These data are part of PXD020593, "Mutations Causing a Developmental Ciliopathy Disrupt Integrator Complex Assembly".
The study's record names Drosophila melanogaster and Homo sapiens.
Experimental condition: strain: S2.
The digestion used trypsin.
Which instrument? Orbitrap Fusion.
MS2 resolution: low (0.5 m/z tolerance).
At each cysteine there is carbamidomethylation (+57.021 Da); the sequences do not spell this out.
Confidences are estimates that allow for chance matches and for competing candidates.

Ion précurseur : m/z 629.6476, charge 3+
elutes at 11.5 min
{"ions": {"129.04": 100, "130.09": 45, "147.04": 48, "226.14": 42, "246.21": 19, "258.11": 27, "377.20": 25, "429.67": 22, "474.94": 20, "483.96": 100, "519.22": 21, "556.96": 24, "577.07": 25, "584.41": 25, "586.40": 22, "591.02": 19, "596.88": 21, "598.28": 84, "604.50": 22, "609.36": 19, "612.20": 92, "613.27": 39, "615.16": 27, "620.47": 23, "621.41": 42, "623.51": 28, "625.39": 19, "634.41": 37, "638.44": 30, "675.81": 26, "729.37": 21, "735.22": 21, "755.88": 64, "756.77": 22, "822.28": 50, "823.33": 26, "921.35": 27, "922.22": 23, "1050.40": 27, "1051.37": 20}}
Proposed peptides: {"TRPEQPKEVSDQDMVK": "99%"}
PTMs: none; Theoretical neutral mass: 1885.9204 Da; Precursor error: +0.3 ppm; Intensity explained: 57%; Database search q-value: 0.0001; From protein: GEO07784p1 (Mpp6, Q95PE4); Residues: 95-110; Residues whose order the peaks leave open: T1-R2, P3-Q5, P6-K7, Q12-D13
Matched peaks:
* 129.04 = y1-H2O+
* 147.04 = y1+
* 246.21 = y2+
* 258.11 = b2+
* 377.20 = y3+
* 483.96 = b8++
* 577.07 = b10++
* 612.20 = b5+
* 613.27 = b5+ iso1
* 625.39 = b11-H2O++
* 634.41 = b11++
* 638.44 = y11++
* 735.22 = y6+
* 755.88 = b13++
* 822.28 = y7+
* 823.33 = y7+ iso1
* 921.35 = y8+
* 1050.40 = y9+
* 1051.37 = y9+ iso1